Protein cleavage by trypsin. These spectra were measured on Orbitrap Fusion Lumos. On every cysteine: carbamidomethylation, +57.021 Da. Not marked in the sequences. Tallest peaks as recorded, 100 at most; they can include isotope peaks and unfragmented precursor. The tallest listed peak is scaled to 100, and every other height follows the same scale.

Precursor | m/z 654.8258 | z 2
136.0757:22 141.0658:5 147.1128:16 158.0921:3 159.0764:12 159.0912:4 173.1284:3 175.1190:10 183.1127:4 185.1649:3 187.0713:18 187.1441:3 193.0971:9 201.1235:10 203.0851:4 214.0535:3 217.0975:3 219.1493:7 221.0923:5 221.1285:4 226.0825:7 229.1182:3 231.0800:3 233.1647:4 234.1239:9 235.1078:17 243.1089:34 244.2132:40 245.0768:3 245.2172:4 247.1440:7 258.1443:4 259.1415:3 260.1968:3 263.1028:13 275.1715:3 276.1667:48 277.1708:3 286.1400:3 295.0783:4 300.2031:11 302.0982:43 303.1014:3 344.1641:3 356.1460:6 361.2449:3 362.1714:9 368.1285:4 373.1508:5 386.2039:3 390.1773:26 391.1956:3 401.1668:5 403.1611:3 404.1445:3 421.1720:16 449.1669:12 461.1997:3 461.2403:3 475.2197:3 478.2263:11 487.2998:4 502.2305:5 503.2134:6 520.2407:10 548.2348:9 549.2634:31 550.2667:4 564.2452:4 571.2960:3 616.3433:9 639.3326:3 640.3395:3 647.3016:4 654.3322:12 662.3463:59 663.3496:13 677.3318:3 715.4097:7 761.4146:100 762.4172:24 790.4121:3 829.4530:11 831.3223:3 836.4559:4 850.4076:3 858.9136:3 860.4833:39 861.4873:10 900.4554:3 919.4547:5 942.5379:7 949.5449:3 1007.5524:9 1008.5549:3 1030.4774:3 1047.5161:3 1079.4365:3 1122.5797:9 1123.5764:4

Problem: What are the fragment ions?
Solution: 175.1190 is y1, 276.1667 is y2, 391.1956 is y3, 478.2263 is y4, 549.2634 is y5, 662.3463 is y6, 761.4146 is y7, 860.4833 is y8, 1007.5524 is y9, 1122.5797 is y10, 187.0713 is b2, 302.0982 is b3, 449.1669 is b4, 548.2348 is b5, 647.3016 is b6, 158.0921 is y1-17, 259.1415 is y2-17, 461.1997 is y4-17, 159.0764 is a2, 421.1720 is a4, 520.2407 is a5, 219.1493 is int(FV-28), 235.1078 is int(DF-28), 245.0768 is int(ED), 247.1440 is int(FV), 263.1028 is int(DF), 362.1714 is int(DFV), 461.2403 is int(DFVV), 277.1708 is y2 isotope, 303.1014 is b3 isotope, 550.2667 is y5 isotope, 663.3496 is y6 isotope, 762.4172 is y7 isotope, 861.4873 is y8 isotope, 1008.5549 is y9 isotope, 1123.5764 is y10 isotope

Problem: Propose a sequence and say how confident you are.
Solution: GEDFVVIASDTR
Match confidence: 99%
Likely co-fragmented peptide: YGM[+15.9949]LNVEAGIAR, 2+, precursor 655.33. Ions: 221.0923 is b2, 368.1285 is b3, 487.2998 is y5, 616.3433 is y6, 715.4097 is y7, 829.4530 is y8, 942.5379 is y9